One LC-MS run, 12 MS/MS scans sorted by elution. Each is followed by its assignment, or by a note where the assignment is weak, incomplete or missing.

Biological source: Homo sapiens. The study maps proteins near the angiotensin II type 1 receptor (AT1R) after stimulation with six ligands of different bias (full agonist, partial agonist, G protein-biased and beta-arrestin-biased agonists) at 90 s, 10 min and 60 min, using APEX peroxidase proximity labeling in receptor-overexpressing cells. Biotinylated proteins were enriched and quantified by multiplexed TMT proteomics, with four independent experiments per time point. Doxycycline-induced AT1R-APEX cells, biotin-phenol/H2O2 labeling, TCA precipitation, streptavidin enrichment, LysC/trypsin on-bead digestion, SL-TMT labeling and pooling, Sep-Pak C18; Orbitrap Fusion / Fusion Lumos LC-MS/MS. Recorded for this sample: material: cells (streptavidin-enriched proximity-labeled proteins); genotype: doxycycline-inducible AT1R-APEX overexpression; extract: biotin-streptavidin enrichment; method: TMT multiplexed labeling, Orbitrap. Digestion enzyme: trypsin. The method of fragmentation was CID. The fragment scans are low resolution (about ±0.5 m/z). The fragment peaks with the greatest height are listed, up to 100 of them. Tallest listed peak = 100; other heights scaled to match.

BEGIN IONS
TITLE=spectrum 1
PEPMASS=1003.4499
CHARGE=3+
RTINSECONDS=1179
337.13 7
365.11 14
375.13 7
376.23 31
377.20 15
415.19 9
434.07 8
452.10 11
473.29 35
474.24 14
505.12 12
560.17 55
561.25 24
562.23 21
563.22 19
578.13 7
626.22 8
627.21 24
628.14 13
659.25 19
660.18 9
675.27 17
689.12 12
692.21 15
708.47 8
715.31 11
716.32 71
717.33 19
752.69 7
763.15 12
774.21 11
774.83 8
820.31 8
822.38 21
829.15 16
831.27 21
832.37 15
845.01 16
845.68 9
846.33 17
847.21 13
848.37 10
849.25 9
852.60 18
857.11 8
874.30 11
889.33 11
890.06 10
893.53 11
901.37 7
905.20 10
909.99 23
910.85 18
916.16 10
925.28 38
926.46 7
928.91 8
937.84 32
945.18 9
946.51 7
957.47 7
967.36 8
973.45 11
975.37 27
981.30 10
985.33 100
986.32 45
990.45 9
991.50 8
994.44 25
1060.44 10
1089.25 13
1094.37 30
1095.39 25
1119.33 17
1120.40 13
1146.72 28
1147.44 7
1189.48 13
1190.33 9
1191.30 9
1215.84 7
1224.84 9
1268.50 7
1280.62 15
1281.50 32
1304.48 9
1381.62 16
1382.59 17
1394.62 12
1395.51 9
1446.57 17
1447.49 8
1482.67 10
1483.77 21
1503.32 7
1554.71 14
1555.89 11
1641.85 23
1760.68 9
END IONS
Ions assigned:
| m/z | ion |
|---|---|
| 376.23 | y1 |
| 473.29 | y2 |
| 560.17 | y3 |
| 659.25 | y4 |
| 716.32 | y5 |
| 831.27 | y6 |
| 946.51 | y7 |
| 1060.44 | y9 |
| 1189.48 | y10 |
| 1304.48 | y11 |
| 945.18 | y16(2+) |
| 1094.37 | y19(2+) |
| 415.19 | b2 |
| 578.13 | b3 |
| 692.21 | b4 |
| 820.31 | b5 |
| 990.45 | b7 |
| 1119.33 | b8 |
| 1394.62 | b10 |
| 852.60 | b13(2+) |
| 909.99 | b14(2+) |
| 1089.25 | b18(2+) |
| 1146.72 | b19(2+) |
| 1224.84 | b21(2+) |
| 1268.50 | b22(2+) |
| 985.33 | y8-H2O |
| 675.27 | b4-NH3 |
| 973.45 | b7-NH3 |
| 474.24 | y2+i |
| 561.25 | y3+i |
| 660.18 | y4+i |
| 717.33 | y5+i |
| 986.32 | y8-H2O+i |
| 1120.40 | b8+i |
| 1190.33 | y10+i |
| 1395.51 | b10+i |
Suggested sequence: [+229.1629]-NAYNQGLEC[+57.0215]DHGDDEGGDDGVSPK[+229.1629] as its M+1 isotope, 0.70; [+229.1629]-NAYNQ[+0.9840]GLEC[+57.0215]DHGDDEGGDDGVSPK[+229.1629], 0.10; something unlisted, 0.20

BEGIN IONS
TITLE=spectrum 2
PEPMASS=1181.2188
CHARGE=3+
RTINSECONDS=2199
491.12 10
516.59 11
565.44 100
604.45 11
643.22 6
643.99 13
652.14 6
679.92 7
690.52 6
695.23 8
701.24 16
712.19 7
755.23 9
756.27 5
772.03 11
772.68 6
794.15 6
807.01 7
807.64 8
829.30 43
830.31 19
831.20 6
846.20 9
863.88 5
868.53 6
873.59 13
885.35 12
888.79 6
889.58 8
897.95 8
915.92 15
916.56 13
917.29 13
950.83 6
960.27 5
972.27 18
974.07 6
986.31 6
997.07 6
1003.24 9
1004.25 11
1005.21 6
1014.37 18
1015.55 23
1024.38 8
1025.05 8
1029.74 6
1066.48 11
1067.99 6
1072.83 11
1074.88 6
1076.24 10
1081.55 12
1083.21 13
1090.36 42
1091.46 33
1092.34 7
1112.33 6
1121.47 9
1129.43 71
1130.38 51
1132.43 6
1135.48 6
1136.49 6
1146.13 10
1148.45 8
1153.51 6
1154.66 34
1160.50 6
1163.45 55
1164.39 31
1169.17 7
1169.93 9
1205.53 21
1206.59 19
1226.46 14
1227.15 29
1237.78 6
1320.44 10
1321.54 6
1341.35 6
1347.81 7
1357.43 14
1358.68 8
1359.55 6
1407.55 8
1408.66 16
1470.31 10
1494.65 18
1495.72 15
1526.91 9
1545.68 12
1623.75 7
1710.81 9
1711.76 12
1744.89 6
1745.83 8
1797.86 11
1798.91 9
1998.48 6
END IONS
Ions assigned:
| m/z | ion |
|---|---|
| 491.12 | y5 |
| 604.45 | y6 |
| 829.30 | y8 |
| 1003.24 | y10 |
| 1090.36 | y11 |
| 1205.53 | y12 |
| 1320.44 | y13 |
| 1407.55 | y14 |
| 1494.65 | y15 |
| 1623.75 | y16 |
| 1710.81 | y17 |
| 1797.86 | y18 |
| 643.22 | b3 |
| 885.35 | b5 |
| 1014.37 | b6 |
| 1129.43 | b7 |
| 565.44 | b7(2+) |
| 679.92 | b10(2+) |
| 1744.89 | b13 |
| 1024.38 | b16(2+) |
| 1067.99 | b17(2+) |
| 1226.46 | b20(2+) |
| 1357.43 | b23(2+) |
| 755.23 | b4-NH3 |
| 1112.33 | b7-NH3 |
| 950.83 | b15-H2O(2+) |
| 1015.55 | b16-H2O(2+) |
| 916.56 | b14(2+) or y9 |
| 756.27 | b4-NH3+i |
| 830.31 | y8+i |
| 1091.46 | y11+i |
| 1130.38 | b7+i |
| 1206.59 | y12+i |
| 1321.54 | y13+i |
| 1495.72 | y15+i |
| 1711.76 | y17+i |
| 1745.83 | b13+i |
| 1798.91 | y18+i |
Suggested sequence: [+229.1629]-RQEELEN[+0.9840]GTAWSLSSESSDDSSSPQLSGTAR, 0.90
Monoisotopic mass: 3540.6291 Da | Taxon: Homo sapiens

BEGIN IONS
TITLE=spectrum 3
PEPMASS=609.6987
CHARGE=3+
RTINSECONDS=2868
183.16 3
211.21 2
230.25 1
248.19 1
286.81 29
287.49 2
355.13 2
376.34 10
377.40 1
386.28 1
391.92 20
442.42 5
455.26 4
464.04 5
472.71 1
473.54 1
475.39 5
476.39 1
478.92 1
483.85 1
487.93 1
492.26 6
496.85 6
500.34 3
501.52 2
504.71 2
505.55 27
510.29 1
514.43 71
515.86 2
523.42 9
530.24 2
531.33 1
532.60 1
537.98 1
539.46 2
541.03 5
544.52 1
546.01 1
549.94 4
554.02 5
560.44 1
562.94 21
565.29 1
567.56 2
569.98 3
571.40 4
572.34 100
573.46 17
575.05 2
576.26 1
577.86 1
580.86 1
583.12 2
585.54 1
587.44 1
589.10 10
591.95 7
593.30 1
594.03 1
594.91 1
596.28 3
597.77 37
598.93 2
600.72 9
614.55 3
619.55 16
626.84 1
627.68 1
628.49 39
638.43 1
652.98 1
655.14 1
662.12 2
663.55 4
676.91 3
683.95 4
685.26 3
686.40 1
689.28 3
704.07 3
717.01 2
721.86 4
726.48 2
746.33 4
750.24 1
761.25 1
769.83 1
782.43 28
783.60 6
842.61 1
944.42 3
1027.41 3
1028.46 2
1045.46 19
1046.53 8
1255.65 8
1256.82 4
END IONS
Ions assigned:
| m/z | ion |
|---|---|
| 376.34 | y1 |
| 475.39 | y2 |
| 572.34 | y3 |
| 286.81 | y3(2+) |
| 685.26 | y4 |
| 782.43 | y5 |
| 391.92 | y5(2+) |
| 442.42 | y6(2+) |
| 569.98 | y9(2+) |
| 689.28 | b4 |
| 746.33 | b5 |
| 944.42 | b7 |
| 1045.46 | b8 |
| 523.42 | b8(2+) |
| 1255.65 | b10 |
| 628.49 | b10(2+) |
| 726.48 | b12(2+) |
| 514.43 | b8-H2O(2+) |
| 562.94 | b9-H2O(2+) |
| 619.55 | b10-H2O(2+) |
| 377.40 | y1+i |
| 476.39 | y2+i |
| 573.46 | y3+i |
| 686.40 | y4+i |
| 783.60 | y5+i |
| 1046.53 | b8+i |
| 1256.82 | b10+i |
Suggested sequence: [+229.1629]-VM[+15.9949]VNGPTTPIPVK[+229.1629], 0.99
Monoisotopic mass: 1826.0741 Da | Taxon: Homo sapiens

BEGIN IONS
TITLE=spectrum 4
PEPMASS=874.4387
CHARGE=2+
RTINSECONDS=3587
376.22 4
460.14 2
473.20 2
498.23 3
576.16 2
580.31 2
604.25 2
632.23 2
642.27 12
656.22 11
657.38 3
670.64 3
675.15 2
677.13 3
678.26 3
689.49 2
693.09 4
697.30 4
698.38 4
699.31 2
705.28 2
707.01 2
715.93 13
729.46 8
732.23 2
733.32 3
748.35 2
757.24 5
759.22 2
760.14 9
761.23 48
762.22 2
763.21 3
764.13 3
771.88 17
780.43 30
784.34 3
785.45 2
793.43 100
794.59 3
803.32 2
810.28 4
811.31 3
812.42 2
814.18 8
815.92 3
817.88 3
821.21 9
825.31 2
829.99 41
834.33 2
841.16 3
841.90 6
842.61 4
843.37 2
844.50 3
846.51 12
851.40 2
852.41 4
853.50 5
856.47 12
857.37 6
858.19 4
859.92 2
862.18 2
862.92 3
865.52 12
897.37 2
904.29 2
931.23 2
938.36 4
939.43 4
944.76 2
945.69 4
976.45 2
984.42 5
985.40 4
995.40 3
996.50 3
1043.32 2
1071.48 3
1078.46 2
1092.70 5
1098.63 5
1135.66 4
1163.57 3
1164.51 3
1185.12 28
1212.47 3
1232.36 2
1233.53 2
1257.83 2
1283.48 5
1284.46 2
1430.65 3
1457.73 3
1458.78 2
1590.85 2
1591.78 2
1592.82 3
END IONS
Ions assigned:
| m/z | ion |
|---|---|
| 764.13 | y7 |
| 460.14 | b2 |
| 656.22 | b4 |
| 757.24 | b5 |
| 984.42 | b7 |
| 1098.63 | b8 |
| 1212.47 | b9 |
| 1283.48 | b10 |
| 1430.65 | b11 |
| 632.23 | y6-H2O |
| 865.52 | prec-H2O(2+) |
| 657.38 | b4+i |
| 985.40 | b7+i |
| 1284.46 | b10+i |
Suggested sequence: [+229.1629]-DDPVTNLNNAFEVA, 0.90
Monoisotopic mass: 1746.8627 Da | Taxon: Homo sapiens

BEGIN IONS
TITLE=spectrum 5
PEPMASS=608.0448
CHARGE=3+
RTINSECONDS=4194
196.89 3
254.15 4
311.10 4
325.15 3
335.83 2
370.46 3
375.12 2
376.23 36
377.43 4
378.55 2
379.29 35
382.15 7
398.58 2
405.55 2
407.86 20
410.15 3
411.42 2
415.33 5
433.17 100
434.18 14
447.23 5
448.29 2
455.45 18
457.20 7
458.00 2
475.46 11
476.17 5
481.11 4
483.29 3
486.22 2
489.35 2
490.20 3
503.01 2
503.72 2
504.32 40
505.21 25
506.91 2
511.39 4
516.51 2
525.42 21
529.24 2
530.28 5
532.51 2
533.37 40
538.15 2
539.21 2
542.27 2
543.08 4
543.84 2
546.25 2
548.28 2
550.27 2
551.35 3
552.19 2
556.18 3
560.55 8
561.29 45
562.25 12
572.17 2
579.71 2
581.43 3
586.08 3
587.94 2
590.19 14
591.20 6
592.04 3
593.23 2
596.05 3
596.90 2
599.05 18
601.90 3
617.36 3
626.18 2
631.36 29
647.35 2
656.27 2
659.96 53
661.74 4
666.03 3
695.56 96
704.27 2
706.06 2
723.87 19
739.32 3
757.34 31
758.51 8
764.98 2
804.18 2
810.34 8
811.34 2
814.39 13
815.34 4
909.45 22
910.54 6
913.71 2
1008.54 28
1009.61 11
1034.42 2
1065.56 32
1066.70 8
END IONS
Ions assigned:
| m/z | ion |
|---|---|
| 376.23 | y1 |
| 433.17 | y2 |
| 504.32 | y3 |
| 561.29 | y4 |
| 757.34 | y6 |
| 379.29 | y6(2+) |
| 814.39 | y7 |
| 407.86 | y7(2+) |
| 457.20 | y8(2+) |
| 506.91 | y9(2+) |
| 542.27 | y10(2+) |
| 599.05 | y11(2+) |
| 810.34 | b6 |
| 909.45 | b7 |
| 455.45 | b7(2+) |
| 1008.54 | b8 |
| 1065.56 | b9 |
| 533.37 | b9(2+) |
| 631.36 | b11(2+) |
| 659.96 | b12(2+) |
| 695.56 | b13(2+) |
| 723.87 | b14(2+) |
| 486.22 | y3-H2O |
| 377.43 | y1+i |
| 434.18 | y2+i |
| 562.25 | y4+i |
| 758.51 | y6+i |
| 811.34 | b6+i |
| 815.34 | y7+i |
| 910.54 | b7+i |
| 1009.61 | b8+i |
| 1066.70 | b9+i |
Suggested sequence: [+229.1629]-PGELLAVVGPVGAGK[+229.1629], 0.99
Monoisotopic mass: 1821.1130 Da | Taxon: Homo sapiens

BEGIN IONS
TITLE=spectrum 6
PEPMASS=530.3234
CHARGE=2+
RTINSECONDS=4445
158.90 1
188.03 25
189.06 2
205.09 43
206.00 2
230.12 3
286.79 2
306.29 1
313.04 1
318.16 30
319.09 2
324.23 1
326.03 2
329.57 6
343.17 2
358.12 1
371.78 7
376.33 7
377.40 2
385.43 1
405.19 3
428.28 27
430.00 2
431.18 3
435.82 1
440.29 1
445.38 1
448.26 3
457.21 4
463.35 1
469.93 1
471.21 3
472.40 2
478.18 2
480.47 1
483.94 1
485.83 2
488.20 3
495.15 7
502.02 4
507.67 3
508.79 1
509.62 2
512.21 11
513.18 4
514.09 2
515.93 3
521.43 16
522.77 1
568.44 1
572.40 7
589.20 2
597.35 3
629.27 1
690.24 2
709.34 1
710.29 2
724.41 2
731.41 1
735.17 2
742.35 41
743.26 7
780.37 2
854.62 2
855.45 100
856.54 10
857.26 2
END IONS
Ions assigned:
| m/z | ion |
|---|---|
| 205.09 | y1 |
| 318.16 | y2 |
| 431.18 | y3 |
| 488.20 | y4 |
| 589.20 | y5 |
| 471.21 | b2 |
| 572.40 | b3 |
| 742.35 | b5 |
| 855.45 | b6 |
| 188.03 | y1-NH3 |
| 521.43 | prec-H2O(2+) |
| 743.26 | b5+i |
| 856.54 | b6+i |
Suggested sequence: [+229.1629]-QITGLLW, 0.99
Monoisotopic mass: 1058.6327 Da

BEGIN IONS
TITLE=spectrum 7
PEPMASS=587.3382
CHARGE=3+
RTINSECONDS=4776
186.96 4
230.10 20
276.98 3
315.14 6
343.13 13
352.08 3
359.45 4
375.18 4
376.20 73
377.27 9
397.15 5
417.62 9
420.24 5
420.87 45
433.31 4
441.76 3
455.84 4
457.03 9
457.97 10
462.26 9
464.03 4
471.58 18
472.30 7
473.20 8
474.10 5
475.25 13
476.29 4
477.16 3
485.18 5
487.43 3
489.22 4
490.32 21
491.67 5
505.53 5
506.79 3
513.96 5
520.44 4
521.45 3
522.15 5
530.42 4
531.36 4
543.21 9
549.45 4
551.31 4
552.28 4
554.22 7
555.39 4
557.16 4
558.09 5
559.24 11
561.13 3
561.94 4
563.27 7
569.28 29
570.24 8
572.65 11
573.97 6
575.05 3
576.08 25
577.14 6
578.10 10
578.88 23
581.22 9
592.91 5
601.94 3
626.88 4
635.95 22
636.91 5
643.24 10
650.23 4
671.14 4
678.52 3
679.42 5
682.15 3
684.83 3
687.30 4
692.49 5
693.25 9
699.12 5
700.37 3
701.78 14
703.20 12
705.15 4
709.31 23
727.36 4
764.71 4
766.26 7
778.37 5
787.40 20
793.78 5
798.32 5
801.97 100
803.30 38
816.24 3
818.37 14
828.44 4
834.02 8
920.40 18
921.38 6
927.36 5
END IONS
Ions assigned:
| m/z | ion |
|---|---|
| 376.20 | y1 |
| 475.25 | y2 |
| 727.36 | y4 |
| 420.87 | y5(2+) |
| 485.18 | y6(2+) |
| 635.95 | y9(2+) |
| 343.13 | b1 |
| 490.32 | b2 |
| 920.40 | b6 |
| 643.24 | b9(2+) |
| 693.25 | b10(2+) |
| 569.28 | b3-H2O |
| 315.14 | a1 |
| 462.26 | a2 |
| 709.31 | y10(2+) or y4-H2O |
| 581.22 | prec-H2O(3+) |
| 377.27 | y1+i |
| 476.29 | y2+i |
| 570.24 | b3-H2O+i |
| 921.38 | b6+i |
Suggested sequence: [+229.1629]-LFPGFEIETVK[+229.1629] with a sodium ion in place of a proton (+21.982 Da) (unlocalised), 0.90
Taxon: Homo sapiens

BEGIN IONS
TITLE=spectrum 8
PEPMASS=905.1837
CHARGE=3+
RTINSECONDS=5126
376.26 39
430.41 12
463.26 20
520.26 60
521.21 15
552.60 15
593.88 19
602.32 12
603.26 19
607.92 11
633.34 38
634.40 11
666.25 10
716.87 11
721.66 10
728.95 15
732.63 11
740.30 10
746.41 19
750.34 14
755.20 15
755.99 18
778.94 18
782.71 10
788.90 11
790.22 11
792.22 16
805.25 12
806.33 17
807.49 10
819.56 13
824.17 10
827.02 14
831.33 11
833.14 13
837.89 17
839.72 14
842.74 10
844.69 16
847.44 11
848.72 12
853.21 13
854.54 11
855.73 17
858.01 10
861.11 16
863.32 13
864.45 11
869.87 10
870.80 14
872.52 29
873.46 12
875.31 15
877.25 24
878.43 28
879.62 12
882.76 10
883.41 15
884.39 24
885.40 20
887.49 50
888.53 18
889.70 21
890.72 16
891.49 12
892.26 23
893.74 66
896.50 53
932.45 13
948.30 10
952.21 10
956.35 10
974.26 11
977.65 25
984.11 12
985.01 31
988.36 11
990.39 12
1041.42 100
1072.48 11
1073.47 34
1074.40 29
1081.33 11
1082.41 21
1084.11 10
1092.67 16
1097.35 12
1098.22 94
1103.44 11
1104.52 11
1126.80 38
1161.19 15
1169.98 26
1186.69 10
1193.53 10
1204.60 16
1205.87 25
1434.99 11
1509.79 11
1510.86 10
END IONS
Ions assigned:
| m/z | ion |
|---|---|
| 376.26 | y1 |
| 463.26 | y2 |
| 520.26 | y3 |
| 633.34 | y4 |
| 746.41 | y5 |
| 1509.79 | y11 |
| 1204.60 | b9 |
| 985.01 | b15(2+) |
| 1041.42 | b16(2+) |
| 1186.69 | b9-H2O |
| 521.21 | y3+i |
| 634.40 | y4+i |
| 1510.86 | y11+i |
Suggested sequence: [+229.1629]-PHVQSVLLTPQDEFFILGSK[+229.1629], 0.99
Monoisotopic mass: 2712.5256 Da | Taxon: Homo sapiens

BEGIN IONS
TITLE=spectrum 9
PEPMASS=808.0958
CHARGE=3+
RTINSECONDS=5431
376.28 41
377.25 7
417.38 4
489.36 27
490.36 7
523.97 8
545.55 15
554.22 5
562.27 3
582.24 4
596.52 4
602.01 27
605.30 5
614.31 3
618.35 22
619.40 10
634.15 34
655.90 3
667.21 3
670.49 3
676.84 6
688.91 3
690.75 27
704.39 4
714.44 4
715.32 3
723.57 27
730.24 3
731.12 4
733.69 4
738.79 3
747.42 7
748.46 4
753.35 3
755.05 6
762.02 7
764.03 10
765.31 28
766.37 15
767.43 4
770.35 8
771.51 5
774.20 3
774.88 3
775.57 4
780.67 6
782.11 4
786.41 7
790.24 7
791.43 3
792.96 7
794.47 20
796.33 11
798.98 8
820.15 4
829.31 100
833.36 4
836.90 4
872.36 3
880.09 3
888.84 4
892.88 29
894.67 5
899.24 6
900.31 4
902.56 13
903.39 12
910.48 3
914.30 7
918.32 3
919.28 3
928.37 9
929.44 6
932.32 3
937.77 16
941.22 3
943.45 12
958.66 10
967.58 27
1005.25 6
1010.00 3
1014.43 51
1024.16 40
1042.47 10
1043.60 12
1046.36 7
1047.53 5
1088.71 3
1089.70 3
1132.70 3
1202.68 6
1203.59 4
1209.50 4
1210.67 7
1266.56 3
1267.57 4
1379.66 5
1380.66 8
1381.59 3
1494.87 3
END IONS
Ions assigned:
| m/z | ion |
|---|---|
| 376.28 | y1 |
| 489.36 | y2 |
| 618.35 | y3 |
| 1043.60 | y6 |
| 688.91 | y9(2+) |
| 605.30 | b8(2+) |
| 1266.56 | b9 |
| 634.15 | b9(2+) |
| 1379.66 | b10 |
| 690.75 | b10(2+) |
| 1494.87 | b11 |
| 829.31 | b12(2+) |
| 967.58 | b14(2+) |
| 1024.16 | b15(2+) |
| 747.42 | y4-H2O |
| 910.48 | y5-H2O |
| 958.66 | b14-H2O(2+) |
| 377.25 | y1+i |
| 490.36 | y2+i |
| 619.40 | y3+i |
Suggested sequence: [+229.1629]-IAQDLEM[+15.9949]YGIN[+0.9840]YFEIK[+229.1629], 0.55; [+229.1629]-IAQ[+0.9840]DLEM[+15.9949]YGINYFEIK[+229.1629], 0.20; something unlisted, 0.25

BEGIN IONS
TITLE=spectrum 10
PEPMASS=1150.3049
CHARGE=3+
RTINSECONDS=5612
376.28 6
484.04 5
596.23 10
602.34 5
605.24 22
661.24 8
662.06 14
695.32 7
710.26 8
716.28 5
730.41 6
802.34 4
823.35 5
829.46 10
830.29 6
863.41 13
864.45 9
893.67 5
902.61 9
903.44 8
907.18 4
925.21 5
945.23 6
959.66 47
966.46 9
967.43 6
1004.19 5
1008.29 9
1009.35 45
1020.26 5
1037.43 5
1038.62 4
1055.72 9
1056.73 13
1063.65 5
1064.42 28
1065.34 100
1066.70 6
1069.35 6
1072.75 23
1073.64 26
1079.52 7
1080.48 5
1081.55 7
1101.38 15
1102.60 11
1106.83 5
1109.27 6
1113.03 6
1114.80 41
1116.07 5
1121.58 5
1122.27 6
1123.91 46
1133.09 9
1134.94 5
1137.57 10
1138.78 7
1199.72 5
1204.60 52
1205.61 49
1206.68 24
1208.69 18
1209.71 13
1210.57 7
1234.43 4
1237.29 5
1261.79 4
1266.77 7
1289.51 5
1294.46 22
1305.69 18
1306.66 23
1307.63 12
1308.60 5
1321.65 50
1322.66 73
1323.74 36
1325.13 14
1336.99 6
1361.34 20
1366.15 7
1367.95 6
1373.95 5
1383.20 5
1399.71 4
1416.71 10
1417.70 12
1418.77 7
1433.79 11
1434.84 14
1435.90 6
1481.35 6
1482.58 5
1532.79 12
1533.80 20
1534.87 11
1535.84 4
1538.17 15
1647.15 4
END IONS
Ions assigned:
| m/z | ion |
|---|---|
| 376.28 | y1 |
| 863.41 | y5 |
| 1204.60 | y8 |
| 1305.69 | y9 |
| 1433.79 | y10 |
| 1532.79 | y11 |
| 730.41 | b4 |
| 829.46 | b5 |
| 966.46 | b6 |
| 1079.52 | b7 |
| 1208.69 | b8 |
| 605.24 | b8(2+) |
| 1321.65 | b9 |
| 902.61 | b14(2+) |
| 1072.75 | b17(2+) |
| 1416.71 | y10-NH3 |
| 1055.72 | y17-H2O(2+) |
| 830.29 | b5+i |
| 864.45 | y5+i |
| 1080.48 | b7+i |
| 1205.61 | y8+i |
| 1209.71 | b8+i |
Suggested sequence: [+229.1629]-VLC[+57.0215]QVHLELPPSSNIVQTPEDFNLLK[+229.1629], 0.99
Monoisotopic mass: 3447.8842 Da | Taxon: Homo sapiens

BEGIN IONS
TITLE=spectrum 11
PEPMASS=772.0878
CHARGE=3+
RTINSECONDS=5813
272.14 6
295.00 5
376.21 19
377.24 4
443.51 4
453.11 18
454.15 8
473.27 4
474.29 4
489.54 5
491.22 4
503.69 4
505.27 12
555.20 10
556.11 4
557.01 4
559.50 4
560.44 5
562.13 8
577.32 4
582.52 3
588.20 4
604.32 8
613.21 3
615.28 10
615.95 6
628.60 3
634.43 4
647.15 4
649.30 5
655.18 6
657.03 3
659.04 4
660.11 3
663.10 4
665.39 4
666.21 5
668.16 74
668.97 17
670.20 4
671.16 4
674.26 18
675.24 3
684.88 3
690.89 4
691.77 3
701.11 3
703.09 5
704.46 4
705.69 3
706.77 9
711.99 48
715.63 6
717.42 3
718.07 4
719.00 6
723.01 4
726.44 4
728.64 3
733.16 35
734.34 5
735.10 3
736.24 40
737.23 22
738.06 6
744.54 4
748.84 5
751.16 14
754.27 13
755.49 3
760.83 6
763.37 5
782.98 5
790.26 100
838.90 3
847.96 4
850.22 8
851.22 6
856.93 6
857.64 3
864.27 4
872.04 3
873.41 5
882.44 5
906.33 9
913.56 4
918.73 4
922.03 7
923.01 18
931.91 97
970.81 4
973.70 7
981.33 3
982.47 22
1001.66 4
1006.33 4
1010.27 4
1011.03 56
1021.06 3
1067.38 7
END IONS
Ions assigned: -
Suggested sequence: no reliable match

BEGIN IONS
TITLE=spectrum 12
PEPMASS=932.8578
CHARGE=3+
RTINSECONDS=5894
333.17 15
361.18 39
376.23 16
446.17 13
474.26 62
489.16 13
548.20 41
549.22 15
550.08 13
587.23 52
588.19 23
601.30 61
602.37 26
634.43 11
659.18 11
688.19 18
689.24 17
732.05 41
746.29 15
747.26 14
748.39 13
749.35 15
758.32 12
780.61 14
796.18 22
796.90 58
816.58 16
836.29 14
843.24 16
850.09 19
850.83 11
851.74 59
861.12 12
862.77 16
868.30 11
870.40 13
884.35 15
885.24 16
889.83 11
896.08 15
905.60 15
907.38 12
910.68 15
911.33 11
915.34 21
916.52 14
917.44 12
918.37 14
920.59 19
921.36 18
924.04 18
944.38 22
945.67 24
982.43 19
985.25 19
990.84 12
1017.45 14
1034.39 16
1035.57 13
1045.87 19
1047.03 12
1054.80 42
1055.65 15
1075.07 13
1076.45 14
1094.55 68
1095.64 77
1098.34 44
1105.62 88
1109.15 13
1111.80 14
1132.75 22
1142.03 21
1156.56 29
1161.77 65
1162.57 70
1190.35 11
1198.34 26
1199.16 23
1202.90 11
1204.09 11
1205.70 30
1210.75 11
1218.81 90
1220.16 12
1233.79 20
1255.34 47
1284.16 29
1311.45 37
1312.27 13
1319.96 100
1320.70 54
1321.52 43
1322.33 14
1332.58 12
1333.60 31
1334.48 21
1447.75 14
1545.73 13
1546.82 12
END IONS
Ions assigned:
| m/z | ion |
|---|---|
| 601.30 | y5 |
| 884.35 | y8 |
| 1094.55 | y10 |
| 732.05 | y13(2+) |
| 796.90 | y14(2+) |
| 861.12 | y15(2+) |
| 1054.80 | y18(2+) |
| 1105.62 | y19(2+) |
| 1162.57 | y20(2+) |
| 1218.81 | y21(2+) |
| 361.18 | b1 |
| 474.26 | b2 |
| 587.23 | b3 |
| 1076.45 | b7 |
| 1447.75 | b10 |
| 851.74 | b12(2+) |
| 1098.34 | b17(2+) |
| 1142.03 | b18(2+) |
| 1255.34 | b20(2+) |
| 1311.45 | b21(2+) |
| 333.17 | a1 |
| 446.17 | a2 |
| 588.19 | b3+i |
| 602.37 | y5+i |
Suggested sequence: [+229.1629]-MIITQQ[+0.9840]MEEIVRPLGPESLLLR, 0.80; [+229.1629]-MIITQ[+0.9840]QMEEIVRPLGPESLLLR, 0.15
Taxon: Homo sapiens